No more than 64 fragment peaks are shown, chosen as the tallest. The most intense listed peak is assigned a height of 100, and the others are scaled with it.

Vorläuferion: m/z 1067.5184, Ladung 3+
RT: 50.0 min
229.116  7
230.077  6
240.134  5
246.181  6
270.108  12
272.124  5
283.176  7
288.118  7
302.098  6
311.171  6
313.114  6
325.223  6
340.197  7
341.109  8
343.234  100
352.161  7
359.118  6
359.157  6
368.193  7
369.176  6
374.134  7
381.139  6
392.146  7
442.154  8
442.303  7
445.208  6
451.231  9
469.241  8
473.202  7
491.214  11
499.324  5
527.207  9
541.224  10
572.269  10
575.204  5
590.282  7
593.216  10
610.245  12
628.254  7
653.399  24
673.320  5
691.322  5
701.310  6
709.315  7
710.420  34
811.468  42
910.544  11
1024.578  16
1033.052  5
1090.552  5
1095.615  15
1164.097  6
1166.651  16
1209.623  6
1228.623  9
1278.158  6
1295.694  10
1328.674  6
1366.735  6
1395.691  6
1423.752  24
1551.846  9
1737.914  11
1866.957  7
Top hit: SVGDGETVEFDVVEGEKGAEAANVTGPGGVPVK
Confidence: 90%
Competing matches: none close
Modified residues: none
Elemental formula: C137H218N36O52
Precursor mass error: -5.8 ppm
Share of listed intensity explained: 71%
Backbone bonds with an ion: 23 of 32
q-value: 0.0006
Neutral mass: 3199.533 Da
Explained peaks: 230.077 -> int GDG | 246.181 -> y2 | 270.108 -> int GET-H2O | 272.124 -> int VGD | 288.118 -> int GET | 302.098 -> int DGE | 311.171 -> int PGGV | 325.223 -> y3-H2O | 343.234 -> y3 | 359.118 -> int GDGE | 359.157 -> b4 | 374.134 -> int EFD-H2O | 392.146 -> int EFD | 442.303 -> y4 | 491.214 -> int VEFD | 499.324 -> y5 | 527.207 -> b6-H2O | 628.254 -> b7-H2O | 653.399 -> y7 | 710.420 -> y8 | 811.468 -> y9 | 910.544 -> y10 | 1024.578 -> y11 | 1033.052 -> y22²⁺ | 1095.615 -> y12 | 1164.097 -> y24²⁺ | 1166.651 -> y13 | 1228.623 -> y25²⁺ | 1278.158 -> y26²⁺ | 1295.694 -> y14 | 1328.674 -> y27²⁺ | 1366.735 -> y15 | 1423.752 -> y16 | 1551.846 -> y17 | 1737.914 -> y19 | 1866.957 -> y20

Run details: Species: Xenopus laevis. The sample: material: oocyte lysate, cross-linked, size-exclusion void-volume fractions; time: stage II oocyte. Digested with trypsin. Note that the instrument was Q Exactive.